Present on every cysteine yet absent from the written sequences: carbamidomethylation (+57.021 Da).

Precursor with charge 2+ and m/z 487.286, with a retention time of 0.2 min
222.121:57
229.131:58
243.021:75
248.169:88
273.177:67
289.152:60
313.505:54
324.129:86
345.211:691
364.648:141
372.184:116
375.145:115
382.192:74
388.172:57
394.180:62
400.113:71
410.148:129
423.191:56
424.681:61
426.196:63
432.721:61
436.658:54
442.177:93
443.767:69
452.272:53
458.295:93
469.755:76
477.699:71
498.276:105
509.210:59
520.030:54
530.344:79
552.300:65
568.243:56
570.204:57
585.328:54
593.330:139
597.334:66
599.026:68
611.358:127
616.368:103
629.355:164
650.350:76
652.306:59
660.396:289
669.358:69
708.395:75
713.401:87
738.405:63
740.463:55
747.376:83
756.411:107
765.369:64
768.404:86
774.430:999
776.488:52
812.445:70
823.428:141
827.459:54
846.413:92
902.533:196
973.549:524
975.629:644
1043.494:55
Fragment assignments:
* 774.430 = y7
* 345.211 = y3
* 660.396 = y6
* 902.533 = y8
* 629.355 = b6
* 756.411 = y7-H2O
* 458.295 = y4
* 708.395 = b7-H2O
* 827.459 = b8
Peptide call: AKNTTIPTK (confident)
Modifications: none | Elemental formula: C42H76N12O14 | Matched intensity: 34% | Cleavages seen: 6 of 8 | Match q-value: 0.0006 | Observed mass: 972.557 Da

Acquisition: Protein cleavage by trypsin. Mass spectrometer: timsTOF Pro.